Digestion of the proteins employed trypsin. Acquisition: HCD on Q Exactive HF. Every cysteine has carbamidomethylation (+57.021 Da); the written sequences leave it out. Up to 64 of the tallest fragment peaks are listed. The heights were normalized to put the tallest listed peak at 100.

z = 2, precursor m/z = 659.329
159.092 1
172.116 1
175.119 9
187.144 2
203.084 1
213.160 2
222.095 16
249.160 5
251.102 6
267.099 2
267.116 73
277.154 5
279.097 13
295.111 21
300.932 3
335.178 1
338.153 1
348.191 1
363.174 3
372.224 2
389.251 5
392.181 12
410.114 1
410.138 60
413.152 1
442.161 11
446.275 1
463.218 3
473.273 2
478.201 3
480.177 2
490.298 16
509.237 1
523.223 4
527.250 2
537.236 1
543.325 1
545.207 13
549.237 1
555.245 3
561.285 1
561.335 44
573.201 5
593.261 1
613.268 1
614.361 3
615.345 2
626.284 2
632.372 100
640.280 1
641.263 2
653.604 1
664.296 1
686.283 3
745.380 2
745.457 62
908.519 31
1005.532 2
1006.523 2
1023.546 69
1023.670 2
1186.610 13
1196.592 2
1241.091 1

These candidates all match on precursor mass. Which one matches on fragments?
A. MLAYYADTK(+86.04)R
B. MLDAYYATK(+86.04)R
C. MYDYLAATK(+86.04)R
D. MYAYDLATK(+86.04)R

Select C (MYDYLAATK(+86.04)R).

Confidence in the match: high, 90%
Peaks accounted for: {"y1": 175.119, "internal YL-CO": 249.160, "internal YD-CO": 251.102, "a2": 267.116, "internal YL": 277.154, "internal YD": 279.097, "b2": 295.111, "internal YLA": 348.191, "y2-NH3": 372.224, "y2": 389.251, "internal DYL": 392.181, "b3": 410.138, "internal YDY": 442.161, "internal DYLA": 463.218, "y3-NH3": 473.273, "y3": 490.298, "y4-H2O": 543.325, "a4": 545.207, "internal YDYL": 555.245, "y4": 561.335, "b4": 573.201, "y5-H2O": 614.361, "y5-NH3": 615.345, "y5": 632.372, "b5": 686.283, "y6": 745.457, "y7": 908.519, "y8-H2O": 1005.532, "y8-NH3": 1006.523, "y8": 1023.546, "y9": 1186.610}